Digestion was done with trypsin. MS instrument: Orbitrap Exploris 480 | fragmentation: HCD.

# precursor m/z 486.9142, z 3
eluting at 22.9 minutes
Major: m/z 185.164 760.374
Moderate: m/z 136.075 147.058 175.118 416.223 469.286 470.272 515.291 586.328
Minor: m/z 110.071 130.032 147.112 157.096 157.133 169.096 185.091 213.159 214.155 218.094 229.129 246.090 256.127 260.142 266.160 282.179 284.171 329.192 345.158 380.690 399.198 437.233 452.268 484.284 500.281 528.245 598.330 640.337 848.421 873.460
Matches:
- SPALNQSYNSLHK 99%
Modifications: none
Elemental formula: C63H99N19O21
Precursor mass error: -3.8 ppm
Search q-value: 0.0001
Fragment assignments: 136.075 [imm(Y)], 157.096 [a2], 598.330 [y5], 284.171 [y2], 110.071 [imm(H)], 185.091 [b2], 256.127 [b3], 848.421 [y7], 147.112 [y1], 266.160 [y2-H2O], 484.284 [y4]